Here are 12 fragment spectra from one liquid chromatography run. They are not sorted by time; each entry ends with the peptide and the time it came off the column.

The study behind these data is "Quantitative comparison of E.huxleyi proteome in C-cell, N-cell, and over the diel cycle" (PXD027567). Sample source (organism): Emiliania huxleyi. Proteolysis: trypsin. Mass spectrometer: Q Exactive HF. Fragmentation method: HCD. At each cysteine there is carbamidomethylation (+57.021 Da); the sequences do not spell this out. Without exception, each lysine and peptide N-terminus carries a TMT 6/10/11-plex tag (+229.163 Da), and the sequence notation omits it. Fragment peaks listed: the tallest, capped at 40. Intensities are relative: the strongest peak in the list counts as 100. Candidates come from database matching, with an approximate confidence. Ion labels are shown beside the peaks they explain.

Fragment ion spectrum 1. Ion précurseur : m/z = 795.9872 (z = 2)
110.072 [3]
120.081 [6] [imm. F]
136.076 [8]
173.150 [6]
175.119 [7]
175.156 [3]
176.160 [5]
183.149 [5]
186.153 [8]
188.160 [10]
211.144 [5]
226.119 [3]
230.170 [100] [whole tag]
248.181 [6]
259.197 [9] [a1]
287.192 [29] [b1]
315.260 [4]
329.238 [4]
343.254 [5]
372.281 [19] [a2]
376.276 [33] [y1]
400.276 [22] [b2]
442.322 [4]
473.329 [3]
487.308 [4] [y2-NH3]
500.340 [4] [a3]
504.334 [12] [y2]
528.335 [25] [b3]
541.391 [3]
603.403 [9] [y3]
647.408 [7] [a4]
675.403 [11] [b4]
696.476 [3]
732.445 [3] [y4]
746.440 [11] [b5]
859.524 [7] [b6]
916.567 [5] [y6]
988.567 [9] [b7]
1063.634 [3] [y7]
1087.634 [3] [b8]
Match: GIQFALEVQK
Conf.: 99%
Close rivals: none in contention
Elution time: 172.1 minutes

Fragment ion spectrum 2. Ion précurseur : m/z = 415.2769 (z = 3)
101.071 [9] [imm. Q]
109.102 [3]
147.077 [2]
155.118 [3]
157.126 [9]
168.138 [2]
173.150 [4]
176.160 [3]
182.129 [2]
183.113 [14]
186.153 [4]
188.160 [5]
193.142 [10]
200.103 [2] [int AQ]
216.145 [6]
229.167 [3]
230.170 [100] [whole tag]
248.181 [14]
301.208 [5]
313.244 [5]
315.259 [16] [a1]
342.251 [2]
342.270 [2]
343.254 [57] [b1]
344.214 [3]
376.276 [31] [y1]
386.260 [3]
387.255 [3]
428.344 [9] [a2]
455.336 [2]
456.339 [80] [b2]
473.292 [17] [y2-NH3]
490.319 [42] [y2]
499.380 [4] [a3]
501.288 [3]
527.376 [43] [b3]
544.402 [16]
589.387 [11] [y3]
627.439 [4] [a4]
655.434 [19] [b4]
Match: LLAQVNK
Conf.: 98%
Close rivals: none in contention
Elution time: 107.8 minutes

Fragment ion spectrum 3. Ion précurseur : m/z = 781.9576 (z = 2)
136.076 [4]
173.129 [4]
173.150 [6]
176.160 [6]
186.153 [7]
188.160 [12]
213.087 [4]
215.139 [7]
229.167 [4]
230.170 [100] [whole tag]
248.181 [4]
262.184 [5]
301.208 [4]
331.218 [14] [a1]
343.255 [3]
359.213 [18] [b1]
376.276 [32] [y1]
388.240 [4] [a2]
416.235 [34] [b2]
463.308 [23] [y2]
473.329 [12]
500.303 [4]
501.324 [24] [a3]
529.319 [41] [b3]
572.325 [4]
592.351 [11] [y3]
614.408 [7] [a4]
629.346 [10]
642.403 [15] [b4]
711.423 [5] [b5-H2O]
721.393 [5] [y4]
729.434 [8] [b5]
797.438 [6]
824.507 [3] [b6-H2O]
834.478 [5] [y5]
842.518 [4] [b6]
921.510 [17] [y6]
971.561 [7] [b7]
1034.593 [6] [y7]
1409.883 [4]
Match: EGLISLEESK
Conf.: 99%
Close rivals: none in contention
Elution time: 144.1 minutes

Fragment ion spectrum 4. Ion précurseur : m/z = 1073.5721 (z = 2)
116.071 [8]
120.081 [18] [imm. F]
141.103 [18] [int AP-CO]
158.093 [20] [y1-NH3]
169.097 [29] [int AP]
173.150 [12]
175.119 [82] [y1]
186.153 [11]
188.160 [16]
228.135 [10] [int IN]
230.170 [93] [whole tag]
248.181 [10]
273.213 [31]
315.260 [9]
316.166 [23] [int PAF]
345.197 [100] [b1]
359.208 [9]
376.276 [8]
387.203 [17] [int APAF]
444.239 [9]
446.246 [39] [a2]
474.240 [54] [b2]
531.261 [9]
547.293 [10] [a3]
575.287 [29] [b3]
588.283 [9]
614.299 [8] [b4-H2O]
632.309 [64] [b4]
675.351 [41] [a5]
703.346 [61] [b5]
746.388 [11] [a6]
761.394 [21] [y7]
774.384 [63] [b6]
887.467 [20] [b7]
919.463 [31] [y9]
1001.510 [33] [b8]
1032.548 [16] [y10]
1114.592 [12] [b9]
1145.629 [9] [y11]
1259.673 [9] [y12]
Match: DETGAAINLISAPAFAAER
Conf.: 99%
Close rivals: none in contention
Elution time: 192.9 minutes

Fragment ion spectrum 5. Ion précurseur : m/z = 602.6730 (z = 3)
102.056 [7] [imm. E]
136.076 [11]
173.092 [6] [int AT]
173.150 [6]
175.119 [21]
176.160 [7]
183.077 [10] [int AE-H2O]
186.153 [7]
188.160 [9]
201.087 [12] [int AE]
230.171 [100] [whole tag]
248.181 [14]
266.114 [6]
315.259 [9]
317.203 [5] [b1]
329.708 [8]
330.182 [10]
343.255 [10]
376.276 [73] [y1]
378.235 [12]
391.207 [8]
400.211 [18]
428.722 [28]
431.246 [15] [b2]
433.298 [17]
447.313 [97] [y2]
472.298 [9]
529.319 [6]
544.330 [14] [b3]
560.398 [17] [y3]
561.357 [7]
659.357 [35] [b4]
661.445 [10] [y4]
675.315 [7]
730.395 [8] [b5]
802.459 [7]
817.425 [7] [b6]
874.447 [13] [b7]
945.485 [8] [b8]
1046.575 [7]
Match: SNLDASGAEATLAK
Conf.: 99%
Close rivals: none in contention
Elution time: 109.5 minutes

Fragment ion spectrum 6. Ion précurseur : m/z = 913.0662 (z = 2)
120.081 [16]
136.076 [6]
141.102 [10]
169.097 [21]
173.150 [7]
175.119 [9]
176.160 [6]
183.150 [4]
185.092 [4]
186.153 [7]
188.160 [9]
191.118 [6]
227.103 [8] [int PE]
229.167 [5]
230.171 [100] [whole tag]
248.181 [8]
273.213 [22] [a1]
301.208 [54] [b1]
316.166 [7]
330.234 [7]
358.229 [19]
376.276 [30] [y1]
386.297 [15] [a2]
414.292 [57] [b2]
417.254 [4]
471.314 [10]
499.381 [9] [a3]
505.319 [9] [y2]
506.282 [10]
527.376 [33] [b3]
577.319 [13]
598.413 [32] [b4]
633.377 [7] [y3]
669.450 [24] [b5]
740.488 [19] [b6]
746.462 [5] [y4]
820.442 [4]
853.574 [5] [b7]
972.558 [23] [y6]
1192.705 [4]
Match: ALIAAALPELQEK
Conf.: 99%
Close rivals: none in contention
Elution time: 202.8 minutes

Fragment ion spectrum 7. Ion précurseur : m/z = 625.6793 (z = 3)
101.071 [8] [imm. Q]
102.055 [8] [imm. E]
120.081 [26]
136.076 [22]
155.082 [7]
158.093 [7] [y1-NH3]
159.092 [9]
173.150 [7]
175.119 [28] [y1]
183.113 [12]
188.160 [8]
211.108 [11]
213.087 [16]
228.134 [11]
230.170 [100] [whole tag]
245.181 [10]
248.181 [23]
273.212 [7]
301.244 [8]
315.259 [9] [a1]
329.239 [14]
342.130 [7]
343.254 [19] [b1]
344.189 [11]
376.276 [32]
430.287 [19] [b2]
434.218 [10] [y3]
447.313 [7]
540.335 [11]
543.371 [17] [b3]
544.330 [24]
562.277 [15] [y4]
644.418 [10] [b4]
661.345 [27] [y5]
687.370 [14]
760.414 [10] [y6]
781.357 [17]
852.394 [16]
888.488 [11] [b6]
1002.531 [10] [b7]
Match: ISLTEDNLVVQCVR
Conf.: 99%
Close rivals: none in contention
Elution time: 172.5 minutes

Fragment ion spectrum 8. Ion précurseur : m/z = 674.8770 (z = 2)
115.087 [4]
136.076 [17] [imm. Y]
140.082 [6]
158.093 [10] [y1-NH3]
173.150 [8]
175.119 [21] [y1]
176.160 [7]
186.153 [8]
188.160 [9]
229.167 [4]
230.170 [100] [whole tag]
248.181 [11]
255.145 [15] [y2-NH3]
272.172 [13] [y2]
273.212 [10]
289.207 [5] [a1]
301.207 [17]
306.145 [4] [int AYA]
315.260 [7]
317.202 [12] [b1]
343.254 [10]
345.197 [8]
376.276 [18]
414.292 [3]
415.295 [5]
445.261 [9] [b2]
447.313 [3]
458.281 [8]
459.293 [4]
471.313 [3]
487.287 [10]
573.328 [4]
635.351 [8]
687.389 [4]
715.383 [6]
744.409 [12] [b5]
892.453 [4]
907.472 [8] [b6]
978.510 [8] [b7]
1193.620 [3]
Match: SQLDAYAVPR
Conf.: 99%
Close rivals: none in contention
Elution time: 87.3 minutes

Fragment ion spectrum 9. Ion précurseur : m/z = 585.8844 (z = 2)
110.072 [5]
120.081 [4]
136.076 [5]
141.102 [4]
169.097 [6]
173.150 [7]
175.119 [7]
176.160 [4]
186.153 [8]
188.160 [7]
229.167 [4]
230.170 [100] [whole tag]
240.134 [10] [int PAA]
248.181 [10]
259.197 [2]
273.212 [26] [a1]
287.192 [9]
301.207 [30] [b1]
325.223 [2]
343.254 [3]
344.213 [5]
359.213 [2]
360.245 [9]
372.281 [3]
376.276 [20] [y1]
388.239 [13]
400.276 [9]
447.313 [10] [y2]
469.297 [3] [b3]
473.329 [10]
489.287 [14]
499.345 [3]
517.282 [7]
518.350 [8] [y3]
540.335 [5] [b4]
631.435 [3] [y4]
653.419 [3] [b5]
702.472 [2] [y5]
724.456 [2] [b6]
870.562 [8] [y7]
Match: APAALAAK
Conf.: 99%
Close rivals: none in contention
Elution time: 70.4 minutes

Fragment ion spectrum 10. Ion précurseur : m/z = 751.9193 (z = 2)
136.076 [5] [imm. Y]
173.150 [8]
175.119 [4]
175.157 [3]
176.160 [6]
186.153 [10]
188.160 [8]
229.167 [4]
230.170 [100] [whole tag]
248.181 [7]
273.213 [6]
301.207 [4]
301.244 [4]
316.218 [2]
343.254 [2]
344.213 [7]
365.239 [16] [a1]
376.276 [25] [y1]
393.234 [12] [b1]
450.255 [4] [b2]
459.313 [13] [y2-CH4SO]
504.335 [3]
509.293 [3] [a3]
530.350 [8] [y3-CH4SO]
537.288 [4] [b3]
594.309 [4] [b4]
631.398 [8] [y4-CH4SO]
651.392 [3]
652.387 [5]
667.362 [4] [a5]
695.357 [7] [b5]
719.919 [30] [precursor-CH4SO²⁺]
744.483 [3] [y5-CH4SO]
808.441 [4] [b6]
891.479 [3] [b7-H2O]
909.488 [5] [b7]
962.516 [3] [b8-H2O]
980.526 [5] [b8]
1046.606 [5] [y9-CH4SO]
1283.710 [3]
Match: YGSGTLTAM(+15.99)K
Conf.: 99%
Close rivals: none in contention
Elution time: 68.9 minutes

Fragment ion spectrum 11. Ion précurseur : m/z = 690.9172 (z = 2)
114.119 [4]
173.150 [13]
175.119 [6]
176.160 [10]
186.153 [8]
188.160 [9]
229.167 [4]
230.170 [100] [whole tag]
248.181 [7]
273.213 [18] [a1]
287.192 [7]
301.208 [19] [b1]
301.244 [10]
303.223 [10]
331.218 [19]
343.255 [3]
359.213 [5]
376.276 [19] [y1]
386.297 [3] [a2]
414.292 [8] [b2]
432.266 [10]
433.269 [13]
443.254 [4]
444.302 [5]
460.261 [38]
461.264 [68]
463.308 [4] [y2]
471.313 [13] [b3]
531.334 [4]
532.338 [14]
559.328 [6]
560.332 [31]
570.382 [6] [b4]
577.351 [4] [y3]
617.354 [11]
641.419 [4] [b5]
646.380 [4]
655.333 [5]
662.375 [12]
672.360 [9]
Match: ALGVAYNSK
Conf.: 99%
Close rivals: none in contention
Elution time: 84.4 minutes

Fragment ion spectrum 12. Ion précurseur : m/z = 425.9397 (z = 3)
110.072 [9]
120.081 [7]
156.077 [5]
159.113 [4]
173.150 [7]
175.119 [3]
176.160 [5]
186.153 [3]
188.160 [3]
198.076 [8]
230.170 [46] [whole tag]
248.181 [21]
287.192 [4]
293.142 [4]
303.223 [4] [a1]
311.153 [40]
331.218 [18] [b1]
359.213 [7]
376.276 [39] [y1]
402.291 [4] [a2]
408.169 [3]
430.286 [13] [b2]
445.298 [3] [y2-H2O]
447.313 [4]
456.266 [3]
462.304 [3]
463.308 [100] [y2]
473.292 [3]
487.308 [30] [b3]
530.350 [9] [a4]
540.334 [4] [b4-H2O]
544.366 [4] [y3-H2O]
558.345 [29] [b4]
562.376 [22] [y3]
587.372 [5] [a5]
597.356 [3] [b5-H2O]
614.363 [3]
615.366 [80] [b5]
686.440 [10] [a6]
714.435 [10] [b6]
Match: TVGAGVVSK
Conf.: 99%
Close rivals: none in contention
Elution time: 69.3 minutes